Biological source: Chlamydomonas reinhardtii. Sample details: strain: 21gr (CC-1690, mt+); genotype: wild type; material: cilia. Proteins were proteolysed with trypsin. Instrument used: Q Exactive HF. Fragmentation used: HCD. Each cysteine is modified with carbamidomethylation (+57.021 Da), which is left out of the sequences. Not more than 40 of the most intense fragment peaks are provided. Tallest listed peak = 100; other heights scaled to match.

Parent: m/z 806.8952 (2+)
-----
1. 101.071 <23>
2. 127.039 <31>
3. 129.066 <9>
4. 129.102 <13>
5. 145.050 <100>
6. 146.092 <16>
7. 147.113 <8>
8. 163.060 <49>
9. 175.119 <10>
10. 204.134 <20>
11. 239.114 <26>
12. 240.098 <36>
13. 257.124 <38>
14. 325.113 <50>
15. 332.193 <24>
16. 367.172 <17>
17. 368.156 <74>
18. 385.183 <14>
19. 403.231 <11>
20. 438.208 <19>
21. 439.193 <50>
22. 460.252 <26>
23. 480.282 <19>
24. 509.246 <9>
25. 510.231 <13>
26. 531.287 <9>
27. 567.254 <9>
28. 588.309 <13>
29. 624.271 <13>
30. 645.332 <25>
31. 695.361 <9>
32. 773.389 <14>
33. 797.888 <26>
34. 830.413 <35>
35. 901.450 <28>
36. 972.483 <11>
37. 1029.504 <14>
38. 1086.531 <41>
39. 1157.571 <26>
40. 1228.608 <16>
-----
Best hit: QQQAAGGAAGGAGGAGAGAGK [near certain, 99%]
Modified residues: none
Elemental formula: C63H105N25O25
Precursor mass error: +2.8 ppm
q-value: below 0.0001
Protein's organism: Chlamydomonas reinhardtii
Interpreted peaks:
  101.071 a1
  129.066 int AG
  129.102 y1-H2O
  147.113 y1
  204.134 y2
  239.114 b2-H2O
  240.098 b2-NH3
  257.124 b2
  332.193 y4
  367.172 b3-H2O
  368.156 b3-NH3
  385.183 b3
  403.231 y5
  438.208 b4-H2O
  439.193 b4-NH3
  460.252 y6
  509.246 b5-H2O
  510.231 b5-NH3
  531.287 y7
  567.254 b6-NH3
  588.309 y8
  624.271 b7-NH3
  645.332 y9
  773.389 y11
  797.888 parent-H2O^2+
  830.413 y12
  901.450 y13
  972.483 y14
  1029.504 y15
  1086.531 y16
  1157.571 y17
  1228.608 y18